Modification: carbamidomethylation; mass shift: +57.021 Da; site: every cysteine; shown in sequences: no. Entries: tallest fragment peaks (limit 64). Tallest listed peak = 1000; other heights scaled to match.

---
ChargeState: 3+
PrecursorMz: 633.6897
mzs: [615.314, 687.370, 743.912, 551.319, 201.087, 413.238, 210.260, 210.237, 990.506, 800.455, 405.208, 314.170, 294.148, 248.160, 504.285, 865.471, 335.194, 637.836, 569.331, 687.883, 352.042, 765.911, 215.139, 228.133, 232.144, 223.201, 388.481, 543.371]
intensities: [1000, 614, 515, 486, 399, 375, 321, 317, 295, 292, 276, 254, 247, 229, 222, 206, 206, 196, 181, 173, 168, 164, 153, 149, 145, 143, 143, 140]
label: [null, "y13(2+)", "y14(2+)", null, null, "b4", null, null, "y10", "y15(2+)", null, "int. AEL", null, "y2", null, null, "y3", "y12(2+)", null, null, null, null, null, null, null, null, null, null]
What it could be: {"VAELIVQRPGETGTLSTK": "90%"}
Mods: none
Molecular formula: C82H143N23O28
Share of listed intensity explained: 37%
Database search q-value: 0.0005
From protein: Carboxysome assembly protein CcmM (ccmM, O30711)
Protein positions: 423-440
Neutral mass: 1898.047 Da

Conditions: Organisms in this study: Synechococcus sp. and Picosynechococcus sp. PCC 7002. Protein digestion was performed with trypsin. Acquired on Q Exactive HF-X. Fragment m/z values are singly charged equivalents where a charge could be assigned, and as recorded otherwise.